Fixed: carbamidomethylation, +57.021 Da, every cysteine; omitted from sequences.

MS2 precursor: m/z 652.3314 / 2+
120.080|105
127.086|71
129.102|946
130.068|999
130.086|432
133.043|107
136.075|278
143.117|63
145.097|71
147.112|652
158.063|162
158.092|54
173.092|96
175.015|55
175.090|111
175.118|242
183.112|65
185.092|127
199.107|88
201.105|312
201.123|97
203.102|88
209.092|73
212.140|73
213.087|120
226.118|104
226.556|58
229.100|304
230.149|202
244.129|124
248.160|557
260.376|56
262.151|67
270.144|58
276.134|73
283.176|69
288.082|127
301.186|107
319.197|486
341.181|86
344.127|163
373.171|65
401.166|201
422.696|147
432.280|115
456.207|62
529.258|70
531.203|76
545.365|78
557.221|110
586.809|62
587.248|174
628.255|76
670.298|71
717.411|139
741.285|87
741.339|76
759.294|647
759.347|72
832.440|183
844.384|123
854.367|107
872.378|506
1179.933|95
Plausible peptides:
#1 [+26.0157]-MADKDGDLIATK - probable
Theoretical neutral mass: 1302.6490 Da; Mass error: -0.5 ppm; Bond coverage: 10 of 11; Neutral mass: 1302.648 Da
Fragment ions:
120.080|105 unknown
127.086|71 unknown
129.102|946 y1-H2O
130.068|999 a1
130.086|432 y1-NH3
133.043|107 unknown
136.075|278 unknown
143.117|63 unknown
145.097|71 int AT-CO
147.112|652 y1
158.063|162 b1
158.092|54 unknown
173.092|96 int AT
175.015|55 unknown
175.090|111 unknown
175.118|242 unknown
183.112|65 unknown
185.092|127 unknown
199.107|88 unknown
201.105|312 a2
201.123|97 unknown
203.102|88 unknown
209.092|73 unknown
212.140|73 unknown
213.087|120 unknown
226.118|104 unknown
226.556|58 unknown
229.100|304 b2
230.149|202 y2-H2O
244.129|124 int DK
248.160|557 y2
260.376|56 unknown
262.151|67 unknown
270.144|58 unknown
276.134|73 unknown
283.176|69 unknown
288.082|127 int DGD
301.186|107 y3-H2O
319.197|486 y3
341.181|86 unknown
344.127|163 b3
373.171|65 unknown
401.166|201 int DGDL
422.696|147 unknown
432.280|115 y4
456.207|62 unknown
529.258|70 unknown
531.203|76 unknown
545.365|78 y5
557.221|110 unknown
586.809|62 unknown
587.248|174 b5
628.255|76 unknown
670.298|71 unknown
717.411|139 y7
741.285|87 b7-H2O
741.339|76 unknown
759.294|647 b7
759.347|72 unknown
832.440|183 y8
844.384|123 a8
854.367|107 b8-H2O
872.378|506 b8
1179.933|95 unknown

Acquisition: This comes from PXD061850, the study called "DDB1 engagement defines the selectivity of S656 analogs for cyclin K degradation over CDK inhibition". Taxonomy: Homo sapiens. The sample: strain: OCI-AML5; material: cells. Protease: trypsin. The instrument in this experiment was Q Exactive HF; ions were fragmented by HCD.